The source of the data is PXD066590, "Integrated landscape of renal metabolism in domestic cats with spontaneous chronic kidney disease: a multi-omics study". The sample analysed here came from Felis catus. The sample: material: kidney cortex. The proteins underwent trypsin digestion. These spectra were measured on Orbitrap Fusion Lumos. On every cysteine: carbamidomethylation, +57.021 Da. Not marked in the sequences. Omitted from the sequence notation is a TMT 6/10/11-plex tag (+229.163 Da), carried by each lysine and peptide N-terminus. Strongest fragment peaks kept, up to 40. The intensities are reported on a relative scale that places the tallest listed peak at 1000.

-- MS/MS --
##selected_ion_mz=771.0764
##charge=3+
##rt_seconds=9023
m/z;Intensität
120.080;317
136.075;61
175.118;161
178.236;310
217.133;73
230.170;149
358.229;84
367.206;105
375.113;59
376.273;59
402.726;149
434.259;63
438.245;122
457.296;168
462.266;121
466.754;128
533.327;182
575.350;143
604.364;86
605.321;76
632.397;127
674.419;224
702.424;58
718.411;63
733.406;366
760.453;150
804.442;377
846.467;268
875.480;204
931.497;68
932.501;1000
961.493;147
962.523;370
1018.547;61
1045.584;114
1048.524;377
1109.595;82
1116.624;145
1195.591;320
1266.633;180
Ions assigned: 120.08 (immonium F); 175.12 (y1); 230.17 (cleaved tag); 358.23 (b1); 375.11 (int(SDGD)); 457.30 (b2); 462.27 (y4); 575.35 (y5); 604.36 (b3); 674.42 (y6); 733.41 (b4); 804.44 (b5); 846.47 (y8); 875.48 (b6); 932.50 (b7); 961.49 (y9); 1045.58 (b8); 1048.52 (y10); 1116.62 (b9); 1195.59 (y11); 1266.63 (y12)
Best candidate: QVFEAAGLAFSDGDVLTSVR (prob. 0.99)
Molecular formula: C100[13C]4H164N25[15N]O33
Precursor error: +0.7 ppm
Intensity explained: 68%
Bonds covered: 16 of 19
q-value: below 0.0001
Species: Felis catus
Order not shown by the fragments: G13-D14, T17-V19